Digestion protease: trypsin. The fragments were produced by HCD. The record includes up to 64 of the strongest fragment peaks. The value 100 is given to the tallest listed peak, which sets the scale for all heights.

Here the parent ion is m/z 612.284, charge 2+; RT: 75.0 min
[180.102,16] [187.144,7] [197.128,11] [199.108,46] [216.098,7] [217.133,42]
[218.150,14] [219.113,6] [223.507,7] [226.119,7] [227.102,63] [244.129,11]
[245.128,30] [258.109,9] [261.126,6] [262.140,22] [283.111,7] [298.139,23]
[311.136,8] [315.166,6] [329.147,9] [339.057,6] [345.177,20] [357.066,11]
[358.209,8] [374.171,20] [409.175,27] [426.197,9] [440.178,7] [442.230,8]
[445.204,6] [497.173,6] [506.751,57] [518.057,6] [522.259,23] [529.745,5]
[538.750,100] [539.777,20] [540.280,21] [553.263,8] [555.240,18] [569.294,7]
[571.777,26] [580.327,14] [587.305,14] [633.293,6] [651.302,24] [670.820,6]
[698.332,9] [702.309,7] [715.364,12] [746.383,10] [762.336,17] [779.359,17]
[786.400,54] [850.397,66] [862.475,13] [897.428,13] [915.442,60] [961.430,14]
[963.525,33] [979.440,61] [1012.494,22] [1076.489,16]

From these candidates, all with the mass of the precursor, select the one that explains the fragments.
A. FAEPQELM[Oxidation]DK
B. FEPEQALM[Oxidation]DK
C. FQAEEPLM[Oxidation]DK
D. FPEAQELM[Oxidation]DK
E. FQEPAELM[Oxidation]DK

Option D, FPEAQELM[Oxidation]DK.

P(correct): 99%
Fragment ions:
262.140,y2 +DK
409.175,y3 +M[Oxidation]
522.259,y4 +L
651.302,y5 +E
779.359,y6 +Q
850.397,y7 +A
979.440,y8 +E
1076.489,y9 +P
538.750,y9(2+)
245.128,b2 +FP
374.171,b3 +E
445.204,b4 +A
702.309,b6 +QE
244.129,y2-H2O
345.177,y3-CH4SO
587.305,y5-CH4SO
633.293,y5-H2O
715.364,y6-CH4SO
762.336,y6-NH3
786.400,y7-CH4SO
915.442,y8-CH4SO
961.430,y8-H2O
1012.494,y9-CH4SO
506.751,y9-CH4SO(2+)
529.745,y9-H2O(2+)
217.133,a2
199.108,int. PE-CO
227.102,int. PE
258.109,int. QE
261.126,int. LM[Oxidation]
298.139,int. PEA
311.136,int. EAQ-H2O
329.147,int. EAQ
426.197,int. PEAQ
442.230,int. AQEL
555.240,int. PEAQE